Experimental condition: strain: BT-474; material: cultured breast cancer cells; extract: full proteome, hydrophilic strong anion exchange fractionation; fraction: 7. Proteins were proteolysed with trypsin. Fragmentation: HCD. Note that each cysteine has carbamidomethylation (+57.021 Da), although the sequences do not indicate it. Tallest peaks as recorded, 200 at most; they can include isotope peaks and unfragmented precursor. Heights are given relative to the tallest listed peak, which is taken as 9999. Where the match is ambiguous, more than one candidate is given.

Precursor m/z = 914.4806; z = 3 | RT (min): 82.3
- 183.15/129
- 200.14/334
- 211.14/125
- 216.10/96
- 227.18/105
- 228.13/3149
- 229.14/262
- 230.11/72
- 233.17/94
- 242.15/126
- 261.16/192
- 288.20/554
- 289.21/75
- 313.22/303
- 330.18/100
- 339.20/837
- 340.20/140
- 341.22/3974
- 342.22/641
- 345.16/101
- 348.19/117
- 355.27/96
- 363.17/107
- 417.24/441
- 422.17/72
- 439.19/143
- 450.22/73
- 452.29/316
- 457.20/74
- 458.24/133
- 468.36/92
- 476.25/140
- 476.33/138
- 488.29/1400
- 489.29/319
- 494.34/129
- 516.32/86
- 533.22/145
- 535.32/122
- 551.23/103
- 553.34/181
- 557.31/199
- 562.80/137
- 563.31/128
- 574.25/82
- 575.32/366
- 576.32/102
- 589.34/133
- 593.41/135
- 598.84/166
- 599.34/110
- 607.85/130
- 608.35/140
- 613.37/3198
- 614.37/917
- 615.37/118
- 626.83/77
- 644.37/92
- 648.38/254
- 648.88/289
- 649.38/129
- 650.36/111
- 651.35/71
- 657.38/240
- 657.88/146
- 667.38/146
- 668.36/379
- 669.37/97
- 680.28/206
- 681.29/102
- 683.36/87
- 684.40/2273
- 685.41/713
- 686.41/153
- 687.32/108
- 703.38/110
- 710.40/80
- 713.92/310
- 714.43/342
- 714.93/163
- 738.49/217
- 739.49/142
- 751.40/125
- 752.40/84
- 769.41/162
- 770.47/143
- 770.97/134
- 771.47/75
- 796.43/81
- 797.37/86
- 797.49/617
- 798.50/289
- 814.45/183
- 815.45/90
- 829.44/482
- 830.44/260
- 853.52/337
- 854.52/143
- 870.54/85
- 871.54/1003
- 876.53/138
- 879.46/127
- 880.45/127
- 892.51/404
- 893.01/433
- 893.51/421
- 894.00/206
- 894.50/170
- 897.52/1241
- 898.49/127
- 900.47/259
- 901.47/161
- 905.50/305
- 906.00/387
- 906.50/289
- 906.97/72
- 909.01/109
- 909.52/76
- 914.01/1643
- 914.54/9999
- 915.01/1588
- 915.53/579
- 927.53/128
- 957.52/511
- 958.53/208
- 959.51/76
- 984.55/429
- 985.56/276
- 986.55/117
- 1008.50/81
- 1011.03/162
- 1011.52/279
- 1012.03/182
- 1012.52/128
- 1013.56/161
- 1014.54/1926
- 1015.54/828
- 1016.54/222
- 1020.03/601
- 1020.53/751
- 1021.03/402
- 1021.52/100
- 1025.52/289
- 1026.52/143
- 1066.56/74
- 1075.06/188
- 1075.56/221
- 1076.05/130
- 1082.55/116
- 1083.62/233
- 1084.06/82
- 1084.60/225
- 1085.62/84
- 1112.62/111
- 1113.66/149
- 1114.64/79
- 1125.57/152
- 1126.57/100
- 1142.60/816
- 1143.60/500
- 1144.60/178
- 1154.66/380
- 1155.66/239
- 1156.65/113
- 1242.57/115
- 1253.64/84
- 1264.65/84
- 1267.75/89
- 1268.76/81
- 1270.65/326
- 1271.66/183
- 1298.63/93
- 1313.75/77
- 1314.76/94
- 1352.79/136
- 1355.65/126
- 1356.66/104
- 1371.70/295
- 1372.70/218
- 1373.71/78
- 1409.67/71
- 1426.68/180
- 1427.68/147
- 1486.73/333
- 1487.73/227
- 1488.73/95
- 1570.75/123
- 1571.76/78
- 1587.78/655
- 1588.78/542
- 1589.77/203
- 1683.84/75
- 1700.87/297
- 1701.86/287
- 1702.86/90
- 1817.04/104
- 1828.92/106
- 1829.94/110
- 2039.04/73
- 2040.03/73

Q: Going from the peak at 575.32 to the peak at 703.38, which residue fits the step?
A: The match is glutamine (Q): gap 128.06, residue mass 128.06.

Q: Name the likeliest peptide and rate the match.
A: [Carbamyl]-AILFSQPLQITDTQQGCIAPVELR, near certain

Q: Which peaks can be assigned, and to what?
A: int PL-CO = 183.15; a2 = 200.14; int PL = 211.14; int SQ = 216.10; int IL = 227.18; b2 = 228.13; b2+i = 229.14; int TQ = 230.11; int LF-CO = 233.17; int LQ = 242.15; int LF = 261.16; y2 = 288.20; y2+i = 289.21; a3 = 313.22; int LFS-H2O = 330.18; int QPL = 339.20; int QPL+i = 340.20; b3 = 341.22; b3+i = 342.22; int CIA = 345.16; int LFS = 348.19; int FSQ = 363.17; y3 = 417.24; int PLQI = 452.29; int LFSQ = 476.25; b4 = 488.29; b4+i = 489.29; y4 = 516.32; int PLQIT = 553.34; b5-H2O = 557.31; y10-H2O^2 = 562.80; b5 = 575.32; b5+i = 576.32; y5 = 613.37; y5+i = 614.37; y5+2i = 615.37; y11-H2O^2 = 626.83; y6-NH3 = 667.38; int PLQITD = 668.36; int PLQITD+i = 669.37; y6 = 684.40; y6+i = 685.41; y6+2i = 686.41; b6 = 703.38; y7 = 797.49; y7+i = 798.50; y8 = 957.52; y8+i = 958.53; y18-H2O^2 = 1011.03; y18-NH3^2 = 1011.52; y18-NH3^2+i = 1012.03; y9 = 1014.54; y9+i = 1015.54; y9+2i = 1016.54; y18^2 = 1020.03; y18^2+i = 1020.53; y18^2+2i = 1021.03; y19-H2O^2 = 1075.06; y19-H2O^2+i = 1075.56; y19-H2O^2+2i = 1076.05; y19^2 = 1084.06; y10-NH3 = 1125.57; y10-NH3+i = 1126.57; y10 = 1142.60; y10+i = 1143.60; y10+2i = 1144.60; b10 = 1154.66; b10+i = 1155.66; b10+2i = 1156.65; y11-NH3 = 1253.64; y11 = 1270.65; y11+i = 1271.66; y12 = 1371.70; y12+i = 1372.70; y12+2i = 1373.71; y13 = 1486.73; y13+i = 1487.73; y13+2i = 1488.73; y14-NH3 = 1570.75; y14-NH3+i = 1571.76; y14 = 1587.78; y14+i = 1588.78; y14+2i = 1589.77; y15-NH3 = 1683.84; y15 = 1700.87; y15+i = 1701.86; y15+2i = 1702.86; y16 = 1828.92; y16+i = 1829.94

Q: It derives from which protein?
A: NHL repeat-containing protein 2 (NHLRC2, Q8NBF2), residues 700 to 723.